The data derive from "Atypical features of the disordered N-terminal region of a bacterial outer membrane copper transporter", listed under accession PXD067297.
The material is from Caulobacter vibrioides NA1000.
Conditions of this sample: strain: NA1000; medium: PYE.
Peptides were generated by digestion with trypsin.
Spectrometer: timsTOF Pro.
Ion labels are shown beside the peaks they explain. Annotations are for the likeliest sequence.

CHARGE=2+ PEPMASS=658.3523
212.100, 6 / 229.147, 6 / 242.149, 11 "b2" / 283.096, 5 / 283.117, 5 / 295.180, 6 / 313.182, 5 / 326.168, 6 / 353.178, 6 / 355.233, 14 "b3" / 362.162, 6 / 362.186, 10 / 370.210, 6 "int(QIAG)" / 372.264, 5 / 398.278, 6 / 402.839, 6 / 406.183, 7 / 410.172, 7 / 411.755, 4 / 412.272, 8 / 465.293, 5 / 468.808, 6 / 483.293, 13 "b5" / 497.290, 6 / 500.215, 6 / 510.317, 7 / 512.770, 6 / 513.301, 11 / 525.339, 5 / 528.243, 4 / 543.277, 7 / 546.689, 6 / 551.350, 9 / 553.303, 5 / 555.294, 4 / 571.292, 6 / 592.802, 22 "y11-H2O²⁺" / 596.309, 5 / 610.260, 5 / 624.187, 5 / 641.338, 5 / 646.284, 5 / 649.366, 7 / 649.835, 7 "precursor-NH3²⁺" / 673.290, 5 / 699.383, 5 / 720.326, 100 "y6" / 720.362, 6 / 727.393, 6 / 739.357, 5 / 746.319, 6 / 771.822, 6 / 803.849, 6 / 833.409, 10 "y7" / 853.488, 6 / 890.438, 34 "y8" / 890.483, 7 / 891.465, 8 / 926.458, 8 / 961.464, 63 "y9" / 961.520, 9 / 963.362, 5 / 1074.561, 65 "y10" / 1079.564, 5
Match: LQIAGLPFDADR [90%]
Modifications: none
Elemental formula: C59H94N16O18
Cleavages seen: 5 of 11
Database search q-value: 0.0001
Taxon: Caulobacter vibrioides
Measured neutral mass: 1314.690 Da